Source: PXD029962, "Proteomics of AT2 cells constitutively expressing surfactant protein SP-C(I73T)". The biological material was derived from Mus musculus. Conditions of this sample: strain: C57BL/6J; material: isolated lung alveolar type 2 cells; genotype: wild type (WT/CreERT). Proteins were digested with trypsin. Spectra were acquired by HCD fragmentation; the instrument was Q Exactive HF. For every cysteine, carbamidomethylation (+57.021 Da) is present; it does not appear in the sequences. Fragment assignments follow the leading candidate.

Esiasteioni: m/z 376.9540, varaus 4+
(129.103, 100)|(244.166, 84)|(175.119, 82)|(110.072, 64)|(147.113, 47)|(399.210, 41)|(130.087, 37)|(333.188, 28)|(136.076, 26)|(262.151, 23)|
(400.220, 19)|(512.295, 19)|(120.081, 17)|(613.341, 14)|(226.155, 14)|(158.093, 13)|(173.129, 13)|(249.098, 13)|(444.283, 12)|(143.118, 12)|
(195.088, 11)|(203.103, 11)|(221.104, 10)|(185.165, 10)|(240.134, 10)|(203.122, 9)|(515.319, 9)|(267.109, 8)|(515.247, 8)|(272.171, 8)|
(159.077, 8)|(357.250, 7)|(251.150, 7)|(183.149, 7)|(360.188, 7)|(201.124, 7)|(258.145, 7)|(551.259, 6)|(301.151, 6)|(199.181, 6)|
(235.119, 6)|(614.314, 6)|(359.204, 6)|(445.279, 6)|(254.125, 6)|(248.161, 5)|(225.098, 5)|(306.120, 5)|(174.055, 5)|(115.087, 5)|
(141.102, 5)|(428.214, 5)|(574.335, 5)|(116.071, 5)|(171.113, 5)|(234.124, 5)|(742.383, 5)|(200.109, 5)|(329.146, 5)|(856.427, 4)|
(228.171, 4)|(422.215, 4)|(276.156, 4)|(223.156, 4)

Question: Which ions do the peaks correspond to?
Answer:
  110.07 Imm-H
  158.09 y1-NH3
  175.12 y1
  185.17 a2
  200.11 y3(2+)
  240.13 b4(2+)
  262.15 y2
  399.21 y3
  422.22 int. HGLN
  512.30 y4
  613.34 y5
  742.38 y6
  856.43 y7

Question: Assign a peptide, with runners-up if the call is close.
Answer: LVEHGLNETIHSR
P(correct): 0.99
Other candidates: -
Likely co-fragmented peptide: VKGDVDASLPK (3+), giving y1 147.11, b2 228.17, y2 244.17, y3 357.25, b4 400.22, y4 444.28, y5 515.32, b6 614.31